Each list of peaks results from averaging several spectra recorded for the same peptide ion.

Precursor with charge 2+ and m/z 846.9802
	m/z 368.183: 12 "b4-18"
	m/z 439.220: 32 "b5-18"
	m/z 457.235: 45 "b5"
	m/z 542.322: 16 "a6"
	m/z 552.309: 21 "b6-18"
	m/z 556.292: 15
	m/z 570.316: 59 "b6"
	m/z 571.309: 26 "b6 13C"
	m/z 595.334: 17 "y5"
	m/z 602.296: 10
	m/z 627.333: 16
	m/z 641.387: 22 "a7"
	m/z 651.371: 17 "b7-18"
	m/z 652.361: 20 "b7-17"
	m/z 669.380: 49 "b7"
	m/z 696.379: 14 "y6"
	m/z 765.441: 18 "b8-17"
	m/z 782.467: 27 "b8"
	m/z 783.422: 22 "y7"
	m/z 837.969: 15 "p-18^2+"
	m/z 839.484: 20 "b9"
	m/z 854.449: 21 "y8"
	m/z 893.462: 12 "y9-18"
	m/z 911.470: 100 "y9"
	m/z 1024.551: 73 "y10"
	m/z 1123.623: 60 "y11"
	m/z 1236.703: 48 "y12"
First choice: GINTAIVLGASTYALTK
Confidence: 99%
Mods: none
Explained intensity: 95%
Order not shown by the fragments: G1-A5, Y13-K17

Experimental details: Sampled organism(s): Zea mays. Fragmentation: CID.